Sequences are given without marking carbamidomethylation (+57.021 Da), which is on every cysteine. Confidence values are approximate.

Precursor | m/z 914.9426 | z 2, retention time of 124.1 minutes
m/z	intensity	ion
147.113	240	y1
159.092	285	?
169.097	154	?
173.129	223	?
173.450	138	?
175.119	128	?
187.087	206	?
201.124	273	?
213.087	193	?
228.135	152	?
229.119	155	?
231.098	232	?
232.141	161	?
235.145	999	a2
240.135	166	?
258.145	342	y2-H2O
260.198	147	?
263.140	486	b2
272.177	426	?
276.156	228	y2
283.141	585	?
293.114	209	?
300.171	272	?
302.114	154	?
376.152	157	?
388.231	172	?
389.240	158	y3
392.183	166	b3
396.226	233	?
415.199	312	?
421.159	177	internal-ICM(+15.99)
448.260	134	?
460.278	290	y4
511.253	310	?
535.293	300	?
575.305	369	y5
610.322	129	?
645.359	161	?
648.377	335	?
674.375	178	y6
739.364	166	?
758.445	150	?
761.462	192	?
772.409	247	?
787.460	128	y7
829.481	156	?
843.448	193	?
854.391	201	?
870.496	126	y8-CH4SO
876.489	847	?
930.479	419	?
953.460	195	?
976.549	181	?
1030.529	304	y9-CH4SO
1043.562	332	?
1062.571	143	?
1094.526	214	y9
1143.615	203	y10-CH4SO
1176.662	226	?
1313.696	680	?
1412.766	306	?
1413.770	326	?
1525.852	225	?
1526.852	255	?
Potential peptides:
* VYETEICM(+15.99)LVDAIEK (prob. 0.99)
Error: +3.9 ppm
Bond coverage: 10 of 14
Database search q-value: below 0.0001
Protein match: phosphoribosylglycinamide formyltransferase 1 (purN, D5RFG8)
Protein positions: 170-184
Neutral mass: 1827.871 Da

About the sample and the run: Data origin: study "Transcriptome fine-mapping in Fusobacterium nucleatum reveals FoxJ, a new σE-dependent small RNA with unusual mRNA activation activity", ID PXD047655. This sample is of Fusobacterium nucleatum subsp. nucleatum ATCC 23726 origin. Experimental condition: strain: ATCC 23726; material: cells; genome: NZ_CP028109.1. The protease here was trypsin. The instrument in this experiment was Orbitrap Fusion; ions were fragmented by HCD.